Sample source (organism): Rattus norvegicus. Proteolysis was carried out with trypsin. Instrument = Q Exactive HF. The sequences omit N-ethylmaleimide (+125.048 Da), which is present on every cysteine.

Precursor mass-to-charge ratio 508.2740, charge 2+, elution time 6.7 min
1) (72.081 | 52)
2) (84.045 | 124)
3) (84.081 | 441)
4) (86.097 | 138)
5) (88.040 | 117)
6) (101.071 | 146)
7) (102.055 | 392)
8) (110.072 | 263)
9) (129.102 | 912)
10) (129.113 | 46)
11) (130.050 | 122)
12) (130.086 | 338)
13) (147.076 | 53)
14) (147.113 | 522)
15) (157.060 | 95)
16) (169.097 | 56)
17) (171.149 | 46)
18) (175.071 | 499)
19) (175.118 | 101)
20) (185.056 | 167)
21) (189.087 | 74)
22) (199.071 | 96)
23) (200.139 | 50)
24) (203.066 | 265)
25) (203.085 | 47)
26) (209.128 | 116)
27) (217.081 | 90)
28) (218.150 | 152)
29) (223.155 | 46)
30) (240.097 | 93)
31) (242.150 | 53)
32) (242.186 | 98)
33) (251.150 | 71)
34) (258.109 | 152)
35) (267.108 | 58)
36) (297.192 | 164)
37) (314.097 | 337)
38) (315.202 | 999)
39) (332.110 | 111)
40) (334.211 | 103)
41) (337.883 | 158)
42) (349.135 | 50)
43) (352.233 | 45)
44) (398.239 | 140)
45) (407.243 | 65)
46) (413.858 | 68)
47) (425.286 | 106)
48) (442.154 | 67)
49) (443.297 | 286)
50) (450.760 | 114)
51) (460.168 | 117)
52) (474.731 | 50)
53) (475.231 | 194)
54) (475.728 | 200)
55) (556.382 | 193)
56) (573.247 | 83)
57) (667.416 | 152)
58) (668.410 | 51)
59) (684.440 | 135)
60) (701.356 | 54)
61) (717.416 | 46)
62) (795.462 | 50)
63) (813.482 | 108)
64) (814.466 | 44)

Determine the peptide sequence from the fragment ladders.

The 2+ precursor at m/z 508.2740 corresponds to a neutral mass of 1014.533 Da.

y series from the C-terminal end, starting value H2O + H+ (19.018):
y1 147.113: +128.095 = K
y2 218.150: +71.037 = A
y3 315.202: +97.052 = P
y4 443.297: +128.095 = K
y5 556.382: +113.085 = L/I
y6 684.440: +128.058 = Q
y7 813.482: +129.042 = E
The gap from the last y ion to the whole peptide (MH+) is 202.06, which corresponds to tentatively A + M, or D + S, order unknown

b series, N-terminal end first, starting from the mass of a proton (1.007):
b2 203.066: +202.059 = tentatively A + M, or D + S, order unknown
b3 332.110: +129.044 = E
b4 460.168: +128.058 = Q
b5 573.247: +113.079 = L/I

Partial sequence: <202.059>EQLKPAK. Leu and Ile weigh the same, so both are written L.

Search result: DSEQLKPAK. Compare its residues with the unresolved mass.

- DS: calculated 202.059, observed 202.059
Total: 1014.535 Da calculated, 1014.533 Da from the precursor.

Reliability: 0.99
Peak assignments:
- 147.113: y1
- 218.150: y2
- 315.202: y3
- 443.297: y4
- 556.382: y5
- 684.440: y6
- 813.482: y7
- 407.243: y7++
- 450.760: y8++
- 203.066: b2
- 332.110: b3
- 460.168: b4
- 573.247: b5
- 129.102: y1-H2O
- 130.086: y1-NH3
- 200.139: y2-H2O
- 297.192: y3-H2O
- 425.286: y4-H2O
- 667.416: y6-NH3
- 334.211: y6-NH3++
- 795.462: y7-H2O
- 398.239: y7-H2O++
- 185.056: b2-H2O
- 314.097: b3-H2O
- 442.154: b4-H2O
- 88.040: a1
- 175.071: a2
- 169.097: int(PA)
- 189.087: int(SE-CO)
- 199.071: int(SE-H2O)
- 217.081: int(SE)
- 240.097: int(EQ-H2O)
- 242.150: int(QL)
- 242.186: int(LK)
- 258.109: int(EQ)
- 84.045: imm E-H2O
- 84.081: imm K-NH3
- 86.097: imm L/I
- 101.071: imm Q
- 102.055: imm E